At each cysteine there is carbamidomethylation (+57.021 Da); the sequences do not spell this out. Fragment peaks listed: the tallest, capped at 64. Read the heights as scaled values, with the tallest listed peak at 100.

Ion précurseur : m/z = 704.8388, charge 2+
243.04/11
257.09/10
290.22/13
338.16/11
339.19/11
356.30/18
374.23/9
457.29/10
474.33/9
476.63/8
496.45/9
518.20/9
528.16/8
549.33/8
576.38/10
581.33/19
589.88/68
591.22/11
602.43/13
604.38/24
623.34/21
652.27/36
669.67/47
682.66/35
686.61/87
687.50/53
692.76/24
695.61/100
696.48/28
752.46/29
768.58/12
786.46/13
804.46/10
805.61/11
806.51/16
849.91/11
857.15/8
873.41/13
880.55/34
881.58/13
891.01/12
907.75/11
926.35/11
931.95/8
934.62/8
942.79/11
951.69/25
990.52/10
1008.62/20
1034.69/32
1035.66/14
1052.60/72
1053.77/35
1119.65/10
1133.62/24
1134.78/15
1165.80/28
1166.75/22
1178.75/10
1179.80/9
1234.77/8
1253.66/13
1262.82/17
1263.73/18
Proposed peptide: TEGLQKEFGEDR
How sure: almost certain
PTMs: none | Precursor error: +0.0 ppm | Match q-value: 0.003 | Measured neutral mass: 1407.663 Da | Cleavage: one end was not made by the enzyme | Residues the ladder does not order: T1-E2, G3-L4
Assignments: y2 = 290.22 | y4 = 476.63 | y5 = 623.34 | y6 = 752.46 | y7 = 880.55 | y8 = 1008.62 | y10 = 1178.75 | y10++ = 589.88 | b7 = 786.46 | b9 = 990.52 | b10 = 1119.65 | b11 = 1234.77 | b7-H2O = 768.58 | prec-H2O++ = 695.61 | y7 M+1 = 881.58

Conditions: The sample under study is from Staphylococcus aureus subsp. aureus str. Newman. Conditions of this sample: strain: Newman; material: cells; medium: chemically defined medium without methionine; treatment: methionine addition after methionine deprivation; dose: 10 mM methionine. The protein sample was treated with trypsin for digestion. MS2 resolution: low (0.5 m/z tolerance).